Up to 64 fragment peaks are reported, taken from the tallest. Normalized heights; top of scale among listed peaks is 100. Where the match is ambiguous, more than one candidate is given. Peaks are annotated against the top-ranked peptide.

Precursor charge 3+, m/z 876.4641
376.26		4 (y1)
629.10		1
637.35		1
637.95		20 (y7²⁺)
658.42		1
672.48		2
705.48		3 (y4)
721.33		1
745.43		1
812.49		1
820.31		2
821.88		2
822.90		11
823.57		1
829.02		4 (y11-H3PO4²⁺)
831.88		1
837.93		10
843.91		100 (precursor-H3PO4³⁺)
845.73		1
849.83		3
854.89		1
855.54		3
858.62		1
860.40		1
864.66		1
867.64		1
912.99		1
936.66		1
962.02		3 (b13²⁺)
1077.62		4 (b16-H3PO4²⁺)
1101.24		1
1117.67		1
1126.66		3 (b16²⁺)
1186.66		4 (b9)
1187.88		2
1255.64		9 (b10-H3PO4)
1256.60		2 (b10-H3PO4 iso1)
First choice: (tmt)-VETVSQPSES(ph)PK(tmt)DTIDK(tmt), 98%
Modifications: a TMT 6/10/11-plex tag on the N-terminus, phosphorylation on S10, a TMT 6/10/11-plex tag on K12 and a TMT 6/10/11-plex tag on K17
Elemental formula: C102[13C]12H191N23[15N]3O41P
Error: -0.3 ppm
Intensity explained: 73%
Cleavages seen: 4 of 16
Protein: Protein SCAF11 (SCAF11, Q99590)
Protein positions: 767-783
Organism: Homo sapiens
Observed mass: 2626.370 Da
Order taken from the database: V1-E9, P11-D13, T14-D16

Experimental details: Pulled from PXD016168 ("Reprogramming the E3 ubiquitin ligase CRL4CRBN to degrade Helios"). This sample is of Homo sapiens origin. Experimental condition: run type: fraction series; strain: Jurkat; material: cells; health: T-cell acute lymphoblastic leukemia cell line; time: 4 hours; tmt channels: vehicle (DMSO) x3, ALV1 1 µM, ALV2 1 µM; fraction: 10. Digestion protease: trypsin. Spectra were acquired by CID fragmentation; the instrument was Orbitrap Fusion Lumos. Expect fragment mass errors of up to 0.5 m/z.